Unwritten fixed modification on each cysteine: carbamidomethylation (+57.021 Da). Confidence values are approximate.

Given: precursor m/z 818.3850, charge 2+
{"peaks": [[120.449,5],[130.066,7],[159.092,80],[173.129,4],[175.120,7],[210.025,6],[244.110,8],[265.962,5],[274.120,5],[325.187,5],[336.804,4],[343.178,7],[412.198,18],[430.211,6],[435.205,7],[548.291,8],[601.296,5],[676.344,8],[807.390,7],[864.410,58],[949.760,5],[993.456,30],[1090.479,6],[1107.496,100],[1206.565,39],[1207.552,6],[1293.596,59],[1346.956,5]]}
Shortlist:
1. VGWSVNEGMQLMER: 0.99
Mods: none; Molecular formula: C69H110N20O22S2; Theoretical neutral mass: 1634.7545 Da; Neutral mass: 1634.755 Da
Assigned peaks:
1107.50 y(9)
159.09 imm W
1293.60 y(11)
864.41 y(7)
1206.57 y(10)
993.46 y(8)
412.20 b(4)-H2O
676.34 y(5)
548.29 y(4)
244.11 internal-GW
175.12 y(1)
807.39 y(6)
343.18 b(3)
435.21 y(3)
1090.48 y(9)-NH3
430.21 b(4)
274.12 internal-WS

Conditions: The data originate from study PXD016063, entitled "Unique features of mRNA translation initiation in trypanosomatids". Organisms in this study: Leishmania tarentolae and Trypanosoma cruzi strain CL Brener. Protease for the digest: trypsin. These spectra were measured on Q Exactive.